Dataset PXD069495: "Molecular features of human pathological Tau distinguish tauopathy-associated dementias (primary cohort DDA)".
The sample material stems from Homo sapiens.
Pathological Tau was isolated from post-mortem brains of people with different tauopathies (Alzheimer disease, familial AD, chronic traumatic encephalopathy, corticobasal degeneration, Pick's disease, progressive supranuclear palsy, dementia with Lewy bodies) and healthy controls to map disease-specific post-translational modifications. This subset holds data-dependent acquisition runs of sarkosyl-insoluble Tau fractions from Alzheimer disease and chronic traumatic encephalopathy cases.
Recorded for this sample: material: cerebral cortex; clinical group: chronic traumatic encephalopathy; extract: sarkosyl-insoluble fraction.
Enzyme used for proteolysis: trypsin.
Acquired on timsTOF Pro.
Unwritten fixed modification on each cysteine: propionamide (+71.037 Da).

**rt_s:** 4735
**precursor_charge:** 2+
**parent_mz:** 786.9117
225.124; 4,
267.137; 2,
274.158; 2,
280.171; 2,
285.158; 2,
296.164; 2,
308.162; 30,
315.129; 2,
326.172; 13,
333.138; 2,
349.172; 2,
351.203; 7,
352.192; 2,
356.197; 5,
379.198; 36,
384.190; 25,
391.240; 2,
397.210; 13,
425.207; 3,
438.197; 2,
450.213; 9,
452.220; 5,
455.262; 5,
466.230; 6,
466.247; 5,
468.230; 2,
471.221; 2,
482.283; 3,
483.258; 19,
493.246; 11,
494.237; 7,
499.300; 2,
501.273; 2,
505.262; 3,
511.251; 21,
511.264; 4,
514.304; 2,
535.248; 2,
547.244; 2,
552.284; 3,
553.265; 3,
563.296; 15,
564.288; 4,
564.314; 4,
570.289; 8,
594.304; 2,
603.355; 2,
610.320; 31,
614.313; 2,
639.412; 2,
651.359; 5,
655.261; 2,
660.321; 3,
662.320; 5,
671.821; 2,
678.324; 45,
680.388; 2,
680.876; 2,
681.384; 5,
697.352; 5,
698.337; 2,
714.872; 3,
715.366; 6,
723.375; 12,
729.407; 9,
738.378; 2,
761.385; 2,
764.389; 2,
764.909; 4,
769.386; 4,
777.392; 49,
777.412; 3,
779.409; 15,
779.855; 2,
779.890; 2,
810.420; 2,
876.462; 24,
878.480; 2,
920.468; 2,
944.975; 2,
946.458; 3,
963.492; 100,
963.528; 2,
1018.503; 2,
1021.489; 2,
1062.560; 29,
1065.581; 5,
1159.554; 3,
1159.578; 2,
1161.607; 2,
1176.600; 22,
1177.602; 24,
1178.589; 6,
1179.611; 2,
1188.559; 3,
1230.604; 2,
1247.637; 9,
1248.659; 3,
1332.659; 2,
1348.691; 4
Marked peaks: 225.124 b2, 285.158 int ANV, 308.162 b3-H2O, 326.172 b3, 379.198 b4-H2O, 384.190 int PTAN, 397.210 b4, 450.213 y3, 483.258 a5, 493.246 b5-H2O, 511.251 b5, 563.296 y4, 570.289 int PTANVS, 610.320 b6, 660.321 y5-H2O, 678.324 y5, 697.352 b7, 723.375 y13^2, 777.392 y6, 876.462 y7, 946.458 y8-NH3, 963.492 y8, 1062.560 y9, 1159.578 y10-NH3, 1176.600 y10, 1177.602 y10 iso1, 1230.604 y11-NH3, 1247.637 y11, 1348.691 y12
ID: [+27.9949]-VPTANVSVVDLTCR, probability 90%
Mods: formylation on the N-terminus | Formula: C66H113N19O23S | Error: +7.1 ppm | Explained intensity: 71% | Backbone bonds with an ion: 11 of 13 | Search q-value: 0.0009 | Taxon: Homo sapiens | Residues the ladder does not order: T12-R14